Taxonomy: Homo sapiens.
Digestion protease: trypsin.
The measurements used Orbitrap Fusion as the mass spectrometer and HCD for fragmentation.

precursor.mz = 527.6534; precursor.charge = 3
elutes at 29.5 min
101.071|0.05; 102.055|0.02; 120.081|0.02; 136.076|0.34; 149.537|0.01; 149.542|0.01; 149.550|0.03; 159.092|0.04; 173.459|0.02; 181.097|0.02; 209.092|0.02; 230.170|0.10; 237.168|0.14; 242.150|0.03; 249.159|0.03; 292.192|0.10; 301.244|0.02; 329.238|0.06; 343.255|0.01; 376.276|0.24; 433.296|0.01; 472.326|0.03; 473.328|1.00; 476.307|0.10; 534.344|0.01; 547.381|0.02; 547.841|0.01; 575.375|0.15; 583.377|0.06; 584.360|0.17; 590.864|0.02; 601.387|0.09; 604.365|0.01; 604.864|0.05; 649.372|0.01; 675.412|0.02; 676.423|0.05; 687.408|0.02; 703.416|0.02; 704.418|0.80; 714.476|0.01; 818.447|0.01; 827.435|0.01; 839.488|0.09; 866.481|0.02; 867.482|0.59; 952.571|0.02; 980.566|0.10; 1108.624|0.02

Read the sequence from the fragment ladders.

The precursor's neutral mass is 1579.938 Da, given m/z 527.6534 and charge 3+.

Reading from the C-terminal end, the y series starts at water plus a proton (19.018):
y1 376.276: +357.258 = K(+229.16)
y2 473.328: +97.052 = P
y3 601.387: +128.059 = Q
y4 714.476: +113.089 = L/I
Taking the last y ion from MH+ leaves 866.47 = a stretch of undetermined residues

b-ion series, N-terminus onward, starting at 1.007 (a proton):
b1 329.238: +328.231 = V with the terminal +229.16
b2 476.307: +147.069 = F
b3 575.375: +99.068 = V
b4 704.418: +129.043 = E
b5 867.482: +163.064 = Y
b6 980.566: +113.084 = L/I
b7 1108.624: +128.058 = Q
Going from the last b ion to the whole peptide (MH+ minus water): 454.31 = maybe K(+229.16) + P; order not shown

We match the spectrum to [+229.1629]-VFVEYIQPK[+229.1629], calculated mass 1579.938 Da. Telling L from I takes more than these masses.

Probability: 0.99
Peak identities: 101.071 = immonium Q, 102.055 = immonium E, 120.081 = immonium F, 136.076 = immonium Y, 230.170 = whole tag, 237.168 = y2^2+, 242.150 = internal IQ, 301.244 = a1, 329.238 = b1, 376.276 = y1, 473.328 = y2, 476.307 = b2, 547.381 = a3, 575.375 = b3, 583.377 = y3-18, 584.360 = y3-17, 601.387 = y3, 676.423 = a4, 704.418 = b4, 714.476 = y4, 839.488 = a5, 867.482 = b5, 952.571 = a6, 980.566 = b6, 1108.624 = b7